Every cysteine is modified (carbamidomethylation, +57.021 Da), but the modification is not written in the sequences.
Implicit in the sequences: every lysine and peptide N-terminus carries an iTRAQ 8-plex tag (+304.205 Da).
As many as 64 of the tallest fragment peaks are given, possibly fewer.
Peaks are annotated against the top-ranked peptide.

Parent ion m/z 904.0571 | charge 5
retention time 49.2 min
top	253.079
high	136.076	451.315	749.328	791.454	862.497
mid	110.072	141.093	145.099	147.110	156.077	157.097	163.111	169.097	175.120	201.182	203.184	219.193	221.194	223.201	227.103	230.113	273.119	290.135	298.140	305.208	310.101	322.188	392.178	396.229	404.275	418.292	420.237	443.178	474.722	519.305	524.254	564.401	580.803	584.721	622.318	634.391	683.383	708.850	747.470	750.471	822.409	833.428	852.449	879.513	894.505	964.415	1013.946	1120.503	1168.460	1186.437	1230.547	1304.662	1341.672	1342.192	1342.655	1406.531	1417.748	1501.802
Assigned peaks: 451.32 = y1+ +K; 564.40 = y2+ +L; 750.47 = y4+ +GE; 879.51 = y5+ +E; 420.24 = b1+ +N[+0.9840]; 474.72 = b5++; 524.25 = b6++ +V; 580.80 = b7++ +I; 1341.67 = b21++; 862.50 = y5-NH3+; 1342.66 = y22-H2O++; 622.32 = b8-H2O++; 298.14 = EAP internal; 110.07 = imm H
ID: N[+0.9840]FHDEVITINLNVNHTVDTEAPAELSQDQSEGELK, 0.90
Modifications: deamidation on N1 | Formula: C180[13C]14H307N51[15N]2O70 | Calculated mass: 4515.2503 Da | Intensity explained: 24% | Bonds covered: 9 of 34 | Measured neutral mass: 4515.249 Da | Order not fixed by the main ion series: F2-E5, T8-A21, P22-S30, G32-E33

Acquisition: Biological source: Penaeus vannamei. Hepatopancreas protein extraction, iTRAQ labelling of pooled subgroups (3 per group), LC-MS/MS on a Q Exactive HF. Recorded for this sample: material: hepatopancreas; treatment: white spot syndrome virus infection; time: 12 h post infection. Digestion enzyme: trypsin. The instrument in this experiment was Q Exactive HF.